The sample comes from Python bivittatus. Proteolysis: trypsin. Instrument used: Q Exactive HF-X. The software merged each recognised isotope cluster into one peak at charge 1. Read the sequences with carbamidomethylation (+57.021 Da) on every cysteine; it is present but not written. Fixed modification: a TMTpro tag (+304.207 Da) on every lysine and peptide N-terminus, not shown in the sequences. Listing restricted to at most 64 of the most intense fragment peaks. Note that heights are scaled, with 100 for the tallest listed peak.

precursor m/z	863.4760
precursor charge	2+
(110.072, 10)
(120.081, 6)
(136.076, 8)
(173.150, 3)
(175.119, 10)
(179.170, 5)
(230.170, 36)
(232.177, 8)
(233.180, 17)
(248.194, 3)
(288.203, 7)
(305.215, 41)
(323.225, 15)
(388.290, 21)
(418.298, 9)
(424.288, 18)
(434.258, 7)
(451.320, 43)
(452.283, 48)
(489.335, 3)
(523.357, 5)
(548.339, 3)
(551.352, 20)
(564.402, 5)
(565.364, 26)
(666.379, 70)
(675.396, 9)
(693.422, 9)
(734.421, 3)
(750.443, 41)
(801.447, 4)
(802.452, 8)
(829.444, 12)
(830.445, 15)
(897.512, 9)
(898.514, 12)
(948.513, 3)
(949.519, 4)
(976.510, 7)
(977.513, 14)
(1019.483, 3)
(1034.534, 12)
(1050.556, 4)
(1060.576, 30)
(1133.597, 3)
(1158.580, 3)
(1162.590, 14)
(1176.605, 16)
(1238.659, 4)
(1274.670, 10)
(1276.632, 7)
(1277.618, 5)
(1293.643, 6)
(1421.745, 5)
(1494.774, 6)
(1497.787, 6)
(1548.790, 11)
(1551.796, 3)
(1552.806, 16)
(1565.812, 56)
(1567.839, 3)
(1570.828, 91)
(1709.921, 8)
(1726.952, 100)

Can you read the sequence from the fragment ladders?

Given a precursor m/z of 863.4760 and a charge of 2+, the neutral mass equals 1724.937 Da.

y ions, from the C-terminus, starting at water plus a proton (19.018):
y1 451.320: +432.302 = K(+304.21)
y2 565.364: +114.044 = N
y3 693.422: +128.058 = Q
y4 750.443: +57.021 = G
y5 897.512: +147.069 = F
y6 1060.576: +163.064 = Y
y8 1274.670: +214.094 = tentatively D + V, order unknown
Last y ion to MH+: 451.27 = F with the terminal +304.21

b ladder, read from the N-terminal end, beginning with a proton (1.007):
b1 452.283: +451.276 = F with the terminal +304.21
b2 551.352: +99.069 = V
b3 666.379: +115.027 = D
b4 829.444: +163.065 = Y
b5 976.510: +147.066 = F

The sequence assigned to this spectrum is FVDYFGQNK, and its computed mass is 1724.938 Da.

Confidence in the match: firm, 99%
Peaks accounted for: 120.081 imm. F; 136.076 imm. Y; 305.215 tag ion; 424.288 a1; 451.320 y1; 452.283 b1; 523.357 a2; 548.339 y2-NH3; 551.352 b2; 565.364 y2; 666.379 b3; 693.422 y3; 750.443 y4; 801.447 a4; 829.444 b4; 897.512 y5; 948.513 a5; 976.510 b5; 1060.576 y6; 1158.580 y7-NH3; 1274.670 y8